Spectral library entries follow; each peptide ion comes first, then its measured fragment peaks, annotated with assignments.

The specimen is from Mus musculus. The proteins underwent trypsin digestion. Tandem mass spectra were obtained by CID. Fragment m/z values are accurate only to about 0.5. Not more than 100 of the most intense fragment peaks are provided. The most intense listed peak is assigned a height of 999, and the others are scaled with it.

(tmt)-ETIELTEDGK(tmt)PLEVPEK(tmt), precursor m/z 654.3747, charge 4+
274.14:21
301.82:381 [y3++]
340.06:91
341.11:14
351.26:43
376.17:106 [y1+]
377.10:27 [y1+ 13C]
408.38:23
411.18:15
439.13:121
440.24:40
447.11:168
448.05:27
449.59:35
458.86:60
485.75:14
486.98:13
505.19:67 [y2+]
506.10:16 [y2+ 13C]
512.09:12
514.33:83
519.49:17
520.82:121 [y7++]
525.58:166
526.25:15
530.08:16
544.28:12
557.88:15
573.21:13
574.27:33
580.74:20
586.59:12
590.31:20
595.57:46
600.16:14
600.83:31
602.22:686 [y3+]
603.22:170 [y3+ 13C]
604.10:30
608.89:14
609.53:21
618.36:13
619.50:16
623.64:45
626.23:24
628.35:276
632.63:27
633.44:52
637.08:40
638.74:331
639.88:20
642.57:39
643.85:13
645.48:35
648.20:13
662.22:18
665.74:69
671.81:618
672.93:31
679.36:57
682.57:12
688.62:293
696.92:12
701.26:42 [y4+]
702.34:26
704.13:26
711.66:15
712.29:150
713.18:24
722.14:15
727.91:47 [y9++]
745.76:24
749.90:62
754.14:15
772.17:13
778.80:32
785.30:41
786.09:20
787.98:999 [b10++]
803.95:16
815.03:21
816.11:15
834.33:25
835.46:15
850.08:20
860.85:16
884.37:15
892.69:42
893.58:33
916.14:13
918.80:14
957.64:258 [b13++]
975.91:153
977.19:15
997.82:12
1006.69:201
1007.51:519 [b14++]
1040.38:45 [y7+]
1041.35:19 [y7+ 13C]
1042.39:12
Match confidence: secure, 99%